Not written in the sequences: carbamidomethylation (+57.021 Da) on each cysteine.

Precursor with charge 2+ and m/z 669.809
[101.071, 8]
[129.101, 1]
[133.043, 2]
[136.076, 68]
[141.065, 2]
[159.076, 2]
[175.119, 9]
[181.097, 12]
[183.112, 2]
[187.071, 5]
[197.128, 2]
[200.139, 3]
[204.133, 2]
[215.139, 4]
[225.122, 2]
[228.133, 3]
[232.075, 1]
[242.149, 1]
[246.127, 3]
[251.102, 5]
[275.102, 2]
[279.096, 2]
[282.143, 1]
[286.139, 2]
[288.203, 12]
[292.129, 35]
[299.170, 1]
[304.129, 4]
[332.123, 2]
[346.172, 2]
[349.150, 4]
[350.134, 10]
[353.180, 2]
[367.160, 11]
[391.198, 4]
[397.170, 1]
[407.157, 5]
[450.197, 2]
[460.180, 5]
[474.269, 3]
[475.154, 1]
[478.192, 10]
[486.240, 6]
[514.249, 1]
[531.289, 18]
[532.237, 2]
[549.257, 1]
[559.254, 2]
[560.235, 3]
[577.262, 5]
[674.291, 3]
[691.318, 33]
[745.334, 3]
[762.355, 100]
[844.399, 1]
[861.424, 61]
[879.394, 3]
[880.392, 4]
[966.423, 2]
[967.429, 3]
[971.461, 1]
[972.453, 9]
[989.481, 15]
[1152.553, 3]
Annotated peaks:
y_7 762.355
Imm-Y 136.076
y_8 861.424
internal YQ 292.129
y_6 691.318
y_5 531.289
y_9 989.481
y_2 288.203
b_4 478.192
b_3 350.134
y_9-NH3 972.453
y_1 175.119
Imm-Q 101.071
y_9-H2O²⁺ 486.240
b_5 577.262
internal DYQ 407.157
b_4-H2O 460.180
internal DY-CO 251.102
b_2 187.071
internal YQV 391.198
b_5-NH3 560.235
y_4 474.269
y_10 1152.553
y_7-NH3 745.334
y_6-NH3 674.291
internal QV 228.133
internal QV-CO 200.139
b_5-H2O 559.254
internal DY 279.096
a_2 159.076
a_4 450.197
Imm-C(cam) 133.043
b_3-H2O 332.123
internal QVA 299.170
internal AC 232.075
y_8-NH3 844.399
Rank 1: ADYQVACGGELR
Assignment confidence: almost certain
Not ruled out: -
PTMs: only the fixed ones | Chemical formula: C55H87N17O20S | Calculated mass: 1337.6034 Da | From protein: Cubilin (Cubn, Q9JLB4) | Residues: 811-822 | Order not shown by the fragments: A1-D2, G9-E10

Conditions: Source organism: Mus musculus. Sample conditions: genotype: wild type; material: kidney; extract: integral membrane fraction (carbonate-extracted); time: adult. Digestion was done with trypsin.